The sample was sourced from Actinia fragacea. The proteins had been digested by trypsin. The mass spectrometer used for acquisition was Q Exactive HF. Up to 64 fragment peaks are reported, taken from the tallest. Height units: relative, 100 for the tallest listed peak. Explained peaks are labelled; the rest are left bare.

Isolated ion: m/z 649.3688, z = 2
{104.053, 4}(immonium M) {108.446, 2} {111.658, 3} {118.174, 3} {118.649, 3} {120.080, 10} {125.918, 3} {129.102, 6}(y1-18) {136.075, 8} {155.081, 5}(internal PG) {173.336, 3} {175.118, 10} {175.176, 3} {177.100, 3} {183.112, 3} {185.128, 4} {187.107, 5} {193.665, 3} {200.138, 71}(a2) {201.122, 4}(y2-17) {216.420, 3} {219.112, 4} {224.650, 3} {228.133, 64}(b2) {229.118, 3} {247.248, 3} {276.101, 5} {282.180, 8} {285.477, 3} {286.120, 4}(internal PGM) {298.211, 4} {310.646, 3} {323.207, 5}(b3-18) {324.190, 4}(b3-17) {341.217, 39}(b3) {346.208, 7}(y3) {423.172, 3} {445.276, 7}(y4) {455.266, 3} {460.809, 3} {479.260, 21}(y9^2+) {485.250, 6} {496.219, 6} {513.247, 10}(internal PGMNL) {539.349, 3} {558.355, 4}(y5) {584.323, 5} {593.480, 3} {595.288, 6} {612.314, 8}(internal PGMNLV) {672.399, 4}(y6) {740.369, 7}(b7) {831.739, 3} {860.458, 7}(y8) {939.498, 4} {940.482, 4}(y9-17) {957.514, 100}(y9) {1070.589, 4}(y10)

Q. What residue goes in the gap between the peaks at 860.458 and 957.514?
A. The difference is 97.056, which corresponds to proline (P), residue mass 97.053.

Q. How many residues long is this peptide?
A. 12 amino acid residues.

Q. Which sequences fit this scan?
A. NLIPGMNLVQAK
Match probability: 0.99
Next best: -

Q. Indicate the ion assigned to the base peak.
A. The peak at m/z 957.514 is the ion y9, which here means the last 9 residues (PGMNLVQAK), charge 1+.

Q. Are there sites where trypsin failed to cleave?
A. No missed sites.

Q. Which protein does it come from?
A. 39S ribosomal protein L12, mitochondrial-like (LOC116304913, A0A6P8IX02, Actinia tenebrosa), residues 125 to 136.

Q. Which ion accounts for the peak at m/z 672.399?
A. Assignment for m/z 672.399: y6, i.e. the last 6 residues (NLVQAK), charge 1+.